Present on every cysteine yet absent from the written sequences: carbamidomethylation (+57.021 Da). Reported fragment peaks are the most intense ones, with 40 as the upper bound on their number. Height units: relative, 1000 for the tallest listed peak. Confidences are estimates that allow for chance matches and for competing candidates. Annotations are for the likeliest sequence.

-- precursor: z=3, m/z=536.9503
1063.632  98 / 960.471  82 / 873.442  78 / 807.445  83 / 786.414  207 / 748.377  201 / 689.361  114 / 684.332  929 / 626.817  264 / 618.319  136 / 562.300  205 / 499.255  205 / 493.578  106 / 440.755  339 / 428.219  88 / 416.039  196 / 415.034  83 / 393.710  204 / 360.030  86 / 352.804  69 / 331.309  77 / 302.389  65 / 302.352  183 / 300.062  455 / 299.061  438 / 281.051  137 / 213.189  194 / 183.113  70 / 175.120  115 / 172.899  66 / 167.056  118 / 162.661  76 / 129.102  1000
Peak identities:
mz,ion
684.332,y11^2
440.755,y7^2
626.817,y10^2
562.300,y9^2
499.255,y12^3
748.377,y12^2
175.120,y1
Possible identities:
- IKDEQDSTLTFRR [99%]
Modifications: none
Theoretical neutral mass: 1607.8267 Da
Precursor mass error: +1.5 ppm
Explained intensity: 33%
Bond coverage: 6 of 12
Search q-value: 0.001
From protein: Succinate dehydrogenase [ubiquinone] iron-sulfur subunit, mitochondrial (SDH2, P21801)
Residues: 73-85
Measured neutral mass: 1607.829 Da
Residues the ladder does not order: Q5-D6, S7-R12

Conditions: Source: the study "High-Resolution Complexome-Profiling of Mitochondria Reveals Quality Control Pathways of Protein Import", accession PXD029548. The sample under study is from Saccharomyces cerevisiae. Sample details: material: isolated mitochondria; extract: digitonin-solubilised protein complexes, blue native gel slice; fraction: gel slice 113. Cleavage enzyme: trypsin. The mass spectrometer used for acquisition was Orbitrap Exploris 480.